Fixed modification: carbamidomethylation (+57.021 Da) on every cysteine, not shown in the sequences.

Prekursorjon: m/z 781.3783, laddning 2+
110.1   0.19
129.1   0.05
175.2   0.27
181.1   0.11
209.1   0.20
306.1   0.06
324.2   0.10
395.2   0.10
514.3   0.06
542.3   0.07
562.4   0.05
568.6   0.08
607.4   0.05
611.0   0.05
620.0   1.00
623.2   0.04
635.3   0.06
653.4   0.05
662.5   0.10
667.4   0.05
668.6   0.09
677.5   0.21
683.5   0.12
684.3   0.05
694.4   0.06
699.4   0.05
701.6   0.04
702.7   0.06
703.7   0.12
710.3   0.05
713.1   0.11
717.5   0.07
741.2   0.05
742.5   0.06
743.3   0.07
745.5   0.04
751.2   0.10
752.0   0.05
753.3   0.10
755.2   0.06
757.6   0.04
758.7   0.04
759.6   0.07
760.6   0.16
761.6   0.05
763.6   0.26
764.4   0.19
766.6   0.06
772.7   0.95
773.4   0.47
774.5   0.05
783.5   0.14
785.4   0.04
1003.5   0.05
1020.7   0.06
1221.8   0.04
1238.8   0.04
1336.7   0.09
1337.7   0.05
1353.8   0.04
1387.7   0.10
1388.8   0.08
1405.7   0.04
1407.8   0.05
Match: HADAFSGVNTSSGRR
Reliability: firm
Close rivals: -
Modified residues: none
Molecular formula: C63H100N24O23
Theoretical neutral mass: 1560.7393 Da
Matched intensity: 51%
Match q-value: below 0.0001
Protein: Uncharacterized protein (TGME49_315510, A0A125YVR2)
Location: 290-304
Protein's organism: Toxoplasma gondii
Marked peaks:
ion	m/z
y1	175.2
y5	562.4
y12	1238.8
y12(2+)	620.0
y13	1353.8
y13(2+)	677.5
y14(2+)	713.1
b2	209.1
b3	324.2
b4	395.2
b5	542.3
b8	785.4
b14	1387.7
y10-NH3	1003.5
y13-NH3	1336.7
b3-H2O	306.1
a2	181.1
a5	514.3
precursor-H2O(2+)	772.7
y13-NH3+i	1337.7
b14+i	1388.8

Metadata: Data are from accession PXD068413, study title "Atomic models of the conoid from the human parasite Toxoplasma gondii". Source organism: Toxoplasma gondii. enzyme=trypsin. The spectra were recorded on Orbitrap Eclipse. Fragment tolerance: 0.5 m/z.